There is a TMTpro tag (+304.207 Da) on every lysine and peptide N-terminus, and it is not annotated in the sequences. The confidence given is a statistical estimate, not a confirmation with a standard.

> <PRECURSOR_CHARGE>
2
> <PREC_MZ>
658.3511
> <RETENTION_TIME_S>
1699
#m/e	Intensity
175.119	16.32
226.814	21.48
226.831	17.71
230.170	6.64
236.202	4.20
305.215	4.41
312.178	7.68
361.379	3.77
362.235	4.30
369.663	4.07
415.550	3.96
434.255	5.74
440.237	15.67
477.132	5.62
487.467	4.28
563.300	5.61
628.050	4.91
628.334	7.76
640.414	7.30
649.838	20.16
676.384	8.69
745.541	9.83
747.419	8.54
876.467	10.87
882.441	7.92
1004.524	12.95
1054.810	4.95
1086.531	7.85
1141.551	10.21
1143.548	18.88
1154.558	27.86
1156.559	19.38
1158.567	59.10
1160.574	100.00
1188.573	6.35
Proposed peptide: EEIAEQHR (0.99)
Mods: only the fixed ones | Calculated monoisotopic mass: 1314.6853 Da | Error: +1.8 ppm | Share of listed intensity explained: 26% | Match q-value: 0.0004
Ion assignments:
- y1+, 175.119
- y2+, 312.178
- y3+, 440.237
- y7+, 882.441
- b1+, 434.255
- b2+, 563.300
- b3+, 676.384
- b4+, 747.419
- b5+, 876.467
- b6+, 1004.524
- parent-NH3++, 649.838
- cleaved tag, 305.215

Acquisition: Digestion enzyme: trypsin. What were the spectra measured on? Orbitrap Fusion Lumos.